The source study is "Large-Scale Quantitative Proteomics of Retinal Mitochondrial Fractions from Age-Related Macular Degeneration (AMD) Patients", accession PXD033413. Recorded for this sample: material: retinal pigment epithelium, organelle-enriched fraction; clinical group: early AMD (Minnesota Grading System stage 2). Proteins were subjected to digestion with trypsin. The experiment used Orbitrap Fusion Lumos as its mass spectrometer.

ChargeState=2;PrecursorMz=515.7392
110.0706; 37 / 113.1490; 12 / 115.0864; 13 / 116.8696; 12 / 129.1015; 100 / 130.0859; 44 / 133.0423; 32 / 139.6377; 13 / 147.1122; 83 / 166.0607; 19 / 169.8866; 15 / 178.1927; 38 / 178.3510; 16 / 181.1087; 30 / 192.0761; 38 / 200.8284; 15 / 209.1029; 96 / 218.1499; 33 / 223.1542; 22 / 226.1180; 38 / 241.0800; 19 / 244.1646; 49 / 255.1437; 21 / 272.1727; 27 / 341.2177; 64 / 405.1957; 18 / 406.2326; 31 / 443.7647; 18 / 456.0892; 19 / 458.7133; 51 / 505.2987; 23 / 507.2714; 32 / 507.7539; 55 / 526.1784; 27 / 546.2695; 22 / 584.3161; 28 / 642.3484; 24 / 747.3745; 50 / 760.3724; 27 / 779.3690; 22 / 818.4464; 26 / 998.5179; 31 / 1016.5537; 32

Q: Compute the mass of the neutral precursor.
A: With 1.00728 as the proton mass, (m/z − 1.00728) × 2 = 1029.464 Da.

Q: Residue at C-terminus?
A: Lysine (K).

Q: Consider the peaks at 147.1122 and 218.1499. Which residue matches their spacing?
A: That is a gap of 71.0377, so it matches alanine (A) (residue mass 71.0371).

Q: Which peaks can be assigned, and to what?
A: 110.0706 imm(H) | 129.1015 y1-H2O | 130.0859 y1-NH3 | 133.0423 a1 | 147.1122 y1 | 218.1499 y2 | 406.2326 y4 | 505.2987 y5 | 526.1784 b4 | 642.3484 y6

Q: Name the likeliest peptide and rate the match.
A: {"C[+57.0215]NNHVSTAK": "confident, 99%"}